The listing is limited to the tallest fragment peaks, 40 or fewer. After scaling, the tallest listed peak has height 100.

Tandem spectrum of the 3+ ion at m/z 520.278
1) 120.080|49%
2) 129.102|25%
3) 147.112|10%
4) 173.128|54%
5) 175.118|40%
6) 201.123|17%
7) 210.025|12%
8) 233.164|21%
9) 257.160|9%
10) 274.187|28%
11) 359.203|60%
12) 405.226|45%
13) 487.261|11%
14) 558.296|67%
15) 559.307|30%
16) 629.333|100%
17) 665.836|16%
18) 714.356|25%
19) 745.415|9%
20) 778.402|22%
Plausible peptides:
1. SLQSTVGGSIAAQPSR, probability 90%
Modifications: none; Monoisotopic mass: 1557.8111 Da; Cleavages seen: 6 of 15; Source protein: Lipoprotein (PP_1325, Q88N87)
Peak identities: 173.13 = a2, 175.12 = y1, 201.12 = b2, 359.20 = y3, 487.26 = y4, 558.30 = y5, 629.33 = y6

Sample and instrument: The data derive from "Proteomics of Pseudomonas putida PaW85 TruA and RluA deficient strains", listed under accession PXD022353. Taxonomy: Pseudomonas putida KT2440. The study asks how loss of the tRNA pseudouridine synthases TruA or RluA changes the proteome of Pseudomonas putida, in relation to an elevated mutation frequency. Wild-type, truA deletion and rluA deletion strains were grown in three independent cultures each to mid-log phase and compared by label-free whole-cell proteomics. Conditions of this sample: strain: PaW85 (KT2440 isogenic); material: whole cells; genotype: truA deletion; medium: M9 glucose + casamino acids; time: mid-log phase. Digest: trypsin. Source instrument: LTQ Orbitrap XL.